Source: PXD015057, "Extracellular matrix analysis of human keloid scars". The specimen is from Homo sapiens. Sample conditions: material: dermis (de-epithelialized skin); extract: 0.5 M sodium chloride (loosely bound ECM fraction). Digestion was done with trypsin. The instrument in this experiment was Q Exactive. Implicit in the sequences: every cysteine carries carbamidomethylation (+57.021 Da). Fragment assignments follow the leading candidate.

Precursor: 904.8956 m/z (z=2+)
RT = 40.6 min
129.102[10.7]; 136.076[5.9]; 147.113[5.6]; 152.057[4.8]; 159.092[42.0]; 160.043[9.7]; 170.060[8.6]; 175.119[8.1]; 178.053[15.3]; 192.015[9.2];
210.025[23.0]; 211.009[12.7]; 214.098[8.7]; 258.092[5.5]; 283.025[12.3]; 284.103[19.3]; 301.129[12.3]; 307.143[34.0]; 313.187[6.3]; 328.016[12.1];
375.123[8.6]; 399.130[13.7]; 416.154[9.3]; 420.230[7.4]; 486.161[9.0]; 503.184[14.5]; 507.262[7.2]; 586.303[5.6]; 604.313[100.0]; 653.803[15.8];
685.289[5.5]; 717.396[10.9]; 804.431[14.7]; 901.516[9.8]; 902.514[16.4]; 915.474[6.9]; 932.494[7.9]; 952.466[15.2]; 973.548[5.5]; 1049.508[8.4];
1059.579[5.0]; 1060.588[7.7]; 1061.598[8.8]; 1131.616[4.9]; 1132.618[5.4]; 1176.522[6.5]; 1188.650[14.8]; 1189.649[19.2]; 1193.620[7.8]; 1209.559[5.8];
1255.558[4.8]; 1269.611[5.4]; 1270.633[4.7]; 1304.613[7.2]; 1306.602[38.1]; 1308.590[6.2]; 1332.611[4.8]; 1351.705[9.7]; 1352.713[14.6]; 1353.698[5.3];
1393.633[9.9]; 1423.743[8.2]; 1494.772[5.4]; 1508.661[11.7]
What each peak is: 147.113 [y1+]; 307.143 [y2+]; 420.230 [y3+]; 507.262 [y4+]; 604.313 [y5+]; 717.396 [y6+]; 804.431 [y7+]; 932.494 [y8+]; 1304.613 [y11+]; 301.129 [b2+]; 416.154 [b3+]; 503.184 [b4+]; 129.102 [y1-H2O+]; 586.303 [y5-H2O+]; 915.474 [y8-NH3+]; 284.103 [b2-NH3+]; 399.130 [b3-NH3+]; 486.161 [b4-NH3+]; 258.092 [int PC]; 159.092 [imm(W)]
Candidate: WNDSPCN[Deamidated]QSLPSICK via the M+2 peak, probability 90%
Explained intensity: 44%
Species: Homo sapiens
Measured neutral mass: 1807.777 Da (M+2 peak)